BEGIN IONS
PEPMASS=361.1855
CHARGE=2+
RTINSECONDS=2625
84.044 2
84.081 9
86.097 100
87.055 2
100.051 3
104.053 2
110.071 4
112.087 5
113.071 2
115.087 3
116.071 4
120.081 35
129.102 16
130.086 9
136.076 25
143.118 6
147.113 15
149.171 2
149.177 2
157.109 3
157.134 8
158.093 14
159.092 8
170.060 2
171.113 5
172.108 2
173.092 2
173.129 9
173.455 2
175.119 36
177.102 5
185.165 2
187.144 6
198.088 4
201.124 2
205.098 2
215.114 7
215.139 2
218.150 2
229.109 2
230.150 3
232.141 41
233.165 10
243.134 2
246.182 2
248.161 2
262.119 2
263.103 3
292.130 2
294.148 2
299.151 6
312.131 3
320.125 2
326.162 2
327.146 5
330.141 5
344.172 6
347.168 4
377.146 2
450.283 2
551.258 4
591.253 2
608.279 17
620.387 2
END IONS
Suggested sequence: LGGFDGR
P(correct): 0.99
Other contenders: -
Mods: none | Calculated monoisotopic mass: 720.3555 Da | Matched intensity: 60% | Order not fixed by the main ion series: G3-F4
Assigned peaks:
86.097	L/I immonium
112.087	R-NH3 immonium
120.081	F immonium
143.118	a2
157.109	y1-H2O
158.093	y1-NH3
171.113	b2
175.119	y1
177.102	int(GF-CO)
205.098	int(GF)
215.114	y2-NH3
232.141	y2
262.119	int(GGF)
263.103	int(FD)
320.125	int(GFD)
330.141	y3-NH3
347.168	y3
377.146	int(GGFD)
551.258	y5
591.253	y6-NH3
608.279	y6

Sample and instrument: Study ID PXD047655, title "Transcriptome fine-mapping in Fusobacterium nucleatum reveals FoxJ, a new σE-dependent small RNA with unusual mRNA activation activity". Biological source: Fusobacterium nucleatum subsp. nucleatum ATCC 23726. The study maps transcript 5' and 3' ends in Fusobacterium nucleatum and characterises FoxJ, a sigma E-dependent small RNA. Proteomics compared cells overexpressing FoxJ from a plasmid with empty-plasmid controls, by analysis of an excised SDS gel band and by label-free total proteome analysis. Sample conditions: strain: ATCC 23726; material: cells; genome: NZ_CP028109.1. Cleaved with trypsin. Mass spectrometer: Orbitrap Fusion. Fragmentation method: HCD.